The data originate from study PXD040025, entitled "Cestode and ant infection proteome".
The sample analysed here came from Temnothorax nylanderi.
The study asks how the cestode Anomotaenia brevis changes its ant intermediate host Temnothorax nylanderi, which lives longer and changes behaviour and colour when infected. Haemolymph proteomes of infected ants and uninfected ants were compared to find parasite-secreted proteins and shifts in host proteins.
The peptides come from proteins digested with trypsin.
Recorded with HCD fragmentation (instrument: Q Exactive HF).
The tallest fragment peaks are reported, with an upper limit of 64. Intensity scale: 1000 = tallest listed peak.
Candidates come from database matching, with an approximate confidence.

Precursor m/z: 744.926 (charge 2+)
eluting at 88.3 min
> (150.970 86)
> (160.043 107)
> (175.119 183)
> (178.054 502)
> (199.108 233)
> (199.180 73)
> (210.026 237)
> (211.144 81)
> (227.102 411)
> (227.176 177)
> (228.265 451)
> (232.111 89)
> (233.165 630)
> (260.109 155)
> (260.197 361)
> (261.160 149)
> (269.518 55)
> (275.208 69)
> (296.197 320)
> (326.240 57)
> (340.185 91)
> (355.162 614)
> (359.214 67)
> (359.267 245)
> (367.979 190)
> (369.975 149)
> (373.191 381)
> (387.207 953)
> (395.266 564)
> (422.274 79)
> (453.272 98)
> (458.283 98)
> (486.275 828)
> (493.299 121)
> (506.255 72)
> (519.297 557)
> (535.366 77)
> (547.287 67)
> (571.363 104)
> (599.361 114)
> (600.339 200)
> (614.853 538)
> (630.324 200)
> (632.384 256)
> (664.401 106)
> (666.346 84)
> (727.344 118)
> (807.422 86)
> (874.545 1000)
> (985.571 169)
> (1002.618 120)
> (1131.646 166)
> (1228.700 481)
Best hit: FLPEQPIELFKK (near certain)
PTMs: none | Share of listed intensity explained: 34% | Backbone bonds with an ion: 7 of 11 | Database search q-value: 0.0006
Peak annotations:
| m/z | ion |
|---|---|
| 874.545 | y7 |
| 233.165 | a2 |
| 355.162 | PEQ internal |
| 614.853 | y10^2+ |
| 1228.700 | y10 |
| 600.339 | PIELF internal |
| 985.571 | y8-17 |
| 1131.646 | y9 |
| 261.160 | b2 |
| 493.299 | y8-17^2+ |
| 664.401 | y5 |
| 453.272 | PIEL internal |
| 422.274 | y3 |
| 535.366 | y4 |
| 275.208 | y2 |